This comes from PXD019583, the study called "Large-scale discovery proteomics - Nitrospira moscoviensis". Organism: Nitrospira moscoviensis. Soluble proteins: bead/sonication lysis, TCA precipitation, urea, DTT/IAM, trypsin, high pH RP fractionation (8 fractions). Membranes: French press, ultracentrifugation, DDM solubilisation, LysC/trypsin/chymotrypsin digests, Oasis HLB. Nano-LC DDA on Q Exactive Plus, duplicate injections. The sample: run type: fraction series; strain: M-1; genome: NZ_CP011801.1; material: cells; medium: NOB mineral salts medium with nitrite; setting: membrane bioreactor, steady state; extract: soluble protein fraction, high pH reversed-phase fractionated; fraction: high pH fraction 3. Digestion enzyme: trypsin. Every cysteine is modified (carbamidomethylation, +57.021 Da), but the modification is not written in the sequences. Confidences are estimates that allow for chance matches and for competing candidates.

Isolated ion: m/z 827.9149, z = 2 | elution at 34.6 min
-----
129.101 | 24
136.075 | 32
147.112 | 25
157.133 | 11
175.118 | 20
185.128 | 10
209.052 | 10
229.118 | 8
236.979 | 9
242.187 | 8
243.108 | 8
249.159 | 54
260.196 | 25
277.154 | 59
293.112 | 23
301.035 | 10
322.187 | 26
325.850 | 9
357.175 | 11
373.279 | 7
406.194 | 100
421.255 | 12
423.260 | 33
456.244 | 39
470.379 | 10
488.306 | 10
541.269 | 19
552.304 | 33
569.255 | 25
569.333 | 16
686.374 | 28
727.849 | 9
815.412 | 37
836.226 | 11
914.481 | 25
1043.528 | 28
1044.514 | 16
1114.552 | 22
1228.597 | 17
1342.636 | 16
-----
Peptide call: IAQNNAEVEQHVFR
Match probability: 99%
Other contenders: none
PTMs: none | Mass error: -4.3 ppm | Share of listed intensity explained: 31% | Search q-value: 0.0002 | From protein: Putative Outer membrane efflux protein (NITMOv2_3577, A0A0K2GGL0) | Residues: 190-203 | Protein's organism: Nitrospira moscoviensis | Precursor neutral mass: 1653.815 Da
Assigned peaks: 157.133 a2; 175.118 y1; 185.128 b2; 322.187 y2; 357.175 int(VEQ); 421.255 y3; 541.269 b5; 686.374 y5; 815.412 y6; 914.481 y7; 1043.528 y8; 1114.552 y9; 1228.597 y10; 1342.636 y11